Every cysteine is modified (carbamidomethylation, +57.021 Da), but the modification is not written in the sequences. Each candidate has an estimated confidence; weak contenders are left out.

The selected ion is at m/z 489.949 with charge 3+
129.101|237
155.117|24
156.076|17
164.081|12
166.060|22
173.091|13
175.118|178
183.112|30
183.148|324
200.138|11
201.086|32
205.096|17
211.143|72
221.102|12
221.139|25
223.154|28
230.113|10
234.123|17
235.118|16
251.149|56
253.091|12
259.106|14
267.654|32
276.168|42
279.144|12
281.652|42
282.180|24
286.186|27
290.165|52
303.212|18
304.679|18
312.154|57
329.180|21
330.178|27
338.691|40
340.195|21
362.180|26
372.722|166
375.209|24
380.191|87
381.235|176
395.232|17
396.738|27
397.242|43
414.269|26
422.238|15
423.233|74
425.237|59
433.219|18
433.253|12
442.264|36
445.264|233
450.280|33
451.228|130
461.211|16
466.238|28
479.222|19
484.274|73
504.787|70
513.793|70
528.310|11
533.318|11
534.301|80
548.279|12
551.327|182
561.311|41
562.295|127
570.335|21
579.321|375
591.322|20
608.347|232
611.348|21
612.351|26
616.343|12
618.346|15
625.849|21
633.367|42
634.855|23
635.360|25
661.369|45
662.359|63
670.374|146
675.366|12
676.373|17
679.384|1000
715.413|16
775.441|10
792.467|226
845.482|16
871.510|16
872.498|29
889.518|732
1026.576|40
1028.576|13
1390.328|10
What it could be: {"KAEIHPIAGTFKR": "very high"}
Modifications: none | Calculated monoisotopic mass: 1466.8358 Da | Intensity explained: 82% | Backbone bonds with an ion: 12 of 12 | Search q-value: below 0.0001 | Species: Flavobacterium johnsoniae
Assigned peaks:
internal AE-CO	173.09
y1	175.12
b2-NH3	183.11
internal PI-CO	183.15
b2	200.14
internal AE	201.09
internal PI	211.14
internal IH-CO	223.15
internal AGT	230.11
internal HP	235.12
internal IH	251.15
y4-NH3++	267.65
y4++	276.17
b5-NH3++	281.65
internal PIA	282.18
y2-NH3	286.19
b5++	290.17
y2	303.21
y5++	304.68
b3-NH3	312.15
b3	329.18
b6-NH3++	330.18
b6++	338.69
y6++	340.20
internal EIH-H2O	362.18
internal EIH	380.19
b7++	395.23
y7++	396.74
a4	414.27
b8-NH3++	422.24
b4-NH3	425.24
y3-NH3	433.25
b4	442.26
y8++	445.26
y3	450.28
internal AEIH	451.23
precursor-NH3+++	484.27
y9-H2O++	504.79
y9++	513.79
y4-H2O	533.32
y4-NH3	534.30
y4	551.33
b5-H2O	561.31
b5-NH3	562.30
y10++	570.34
b5	579.32
y5-NH3	591.32
y5	608.35
y11-H2O++	625.85
y11++	634.86
y11++ iso1	635.36
y6-H2O	661.37
y6-NH3	662.36
y12++	670.37
b6	676.37
y6	679.38
y7-NH3	775.44
y7	792.47
y8-H2O	871.51
y8-NH3	872.50
y8	889.52
y9	1026.58

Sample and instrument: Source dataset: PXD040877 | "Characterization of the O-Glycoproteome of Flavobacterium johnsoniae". The origin of the sample is Flavobacterium johnsoniae UW101. Conditions of this sample: strain: UW101; material: soluble fraction; extract: SDS-PAGE gel bands, trypsin digest. Proteolysis: trypsin. Note that the instrument was Orbitrap Fusion Lumos.